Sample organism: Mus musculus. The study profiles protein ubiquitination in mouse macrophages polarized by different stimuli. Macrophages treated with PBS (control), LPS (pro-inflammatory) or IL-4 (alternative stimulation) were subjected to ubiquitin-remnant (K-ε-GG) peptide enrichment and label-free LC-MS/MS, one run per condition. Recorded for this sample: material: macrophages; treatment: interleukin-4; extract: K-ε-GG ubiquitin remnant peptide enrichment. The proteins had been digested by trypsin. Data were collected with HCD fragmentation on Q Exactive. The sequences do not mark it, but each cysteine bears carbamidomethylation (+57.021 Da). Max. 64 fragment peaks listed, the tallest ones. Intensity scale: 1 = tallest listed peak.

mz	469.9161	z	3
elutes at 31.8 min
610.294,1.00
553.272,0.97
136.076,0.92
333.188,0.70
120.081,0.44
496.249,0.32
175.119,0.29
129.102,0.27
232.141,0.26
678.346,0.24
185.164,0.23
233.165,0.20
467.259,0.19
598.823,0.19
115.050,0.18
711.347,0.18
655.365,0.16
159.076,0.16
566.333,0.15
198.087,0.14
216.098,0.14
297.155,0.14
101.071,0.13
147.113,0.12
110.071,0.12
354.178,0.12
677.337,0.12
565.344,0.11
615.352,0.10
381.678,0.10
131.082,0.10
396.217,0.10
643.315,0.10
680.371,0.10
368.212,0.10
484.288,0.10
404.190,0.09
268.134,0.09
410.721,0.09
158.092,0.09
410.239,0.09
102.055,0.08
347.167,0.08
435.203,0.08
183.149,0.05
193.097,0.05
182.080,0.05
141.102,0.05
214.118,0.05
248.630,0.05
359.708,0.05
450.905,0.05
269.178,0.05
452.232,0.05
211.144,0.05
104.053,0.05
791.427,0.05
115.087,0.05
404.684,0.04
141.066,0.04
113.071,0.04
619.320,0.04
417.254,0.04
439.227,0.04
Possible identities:
- QK[+114.0429]LVNTGGYTGR, probability 99%
PTMs: a diglycine remnant of ubiquitin on K2
Elemental formula: C59H98N20O20
Monoisotopic mass: 1406.7266 Da
Matched intensity: 64%
Cleavages seen: 8 of 11
Neutral mass: 1406.726 Da
Peak identities:
a1+ 101.071
int(GG) 115.050
int(TG-CO) 131.082
Y immonium 136.076
int(TG-H2O) 141.066
y1-NH3+ 158.092
int(TG) 159.076
y1+ 175.119
int(NT-H2O) 198.087
int(VN) 214.118
int(NT) 216.098
y2+ 232.141
y4++ 248.630
y5-H2O++ 268.134
y3+ 333.188
y7-H2O++ 347.167
b2-NH3+ 354.178
y8-H2O++ 404.190
y8-NH3++ 404.684
b3-NH3+ 467.259
b3+ 484.288
y4+ 496.249
y5+ 553.272
b4-H2O+ 565.344
b4-NH3+ 566.333
y6+ 610.294
b5-NH3+ 680.371
y7+ 711.347